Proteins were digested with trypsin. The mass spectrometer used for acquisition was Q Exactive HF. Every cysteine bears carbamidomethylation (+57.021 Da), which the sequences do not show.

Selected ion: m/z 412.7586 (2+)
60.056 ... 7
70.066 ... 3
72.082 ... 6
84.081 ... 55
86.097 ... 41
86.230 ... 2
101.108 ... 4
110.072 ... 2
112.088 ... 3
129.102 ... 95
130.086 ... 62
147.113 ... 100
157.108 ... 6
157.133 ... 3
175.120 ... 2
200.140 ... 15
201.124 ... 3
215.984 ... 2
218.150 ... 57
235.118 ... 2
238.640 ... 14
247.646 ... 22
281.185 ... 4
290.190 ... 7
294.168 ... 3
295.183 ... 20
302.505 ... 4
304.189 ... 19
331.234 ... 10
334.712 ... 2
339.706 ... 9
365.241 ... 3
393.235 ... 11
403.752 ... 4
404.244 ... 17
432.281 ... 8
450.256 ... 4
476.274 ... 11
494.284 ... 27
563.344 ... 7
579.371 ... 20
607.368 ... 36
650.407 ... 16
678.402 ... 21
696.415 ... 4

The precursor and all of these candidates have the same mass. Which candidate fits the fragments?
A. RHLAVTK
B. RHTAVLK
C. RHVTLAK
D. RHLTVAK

C, that is, RHVTLAK. Matched b and y ions: 5 for A, 5 for B, 13 for C and 8 for D.

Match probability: 99%
Marked peaks: 147.113 is y1, 218.150 is y2, 331.234 is y3, 432.281 is y4, 334.712 is y6^2, 294.168 is b2, 393.235 is b3, 494.284 is b4, 247.646 is b4^2, 607.368 is b5, 304.189 is b5^2, 678.402 is b6, 339.706 is b6^2, 129.102 is y1-H2O, 130.086 is y1-NH3, 200.140 is y2-H2O, 201.124 is y2-NH3, 476.274 is b4-H2O, 238.640 is b4-H2O^2, 295.183 is b5-H2O^2, 365.241 is a3, 579.371 is a5, 650.407 is a6, 403.752 is p-H2O^2, 404.244 is p-NH3^2, 72.082 is immonium V, 84.081 is immonium K-NH3, 86.097 is immonium L/I, 101.108 is immonium K, 110.072 is immonium H, 112.088 is immonium R-NH3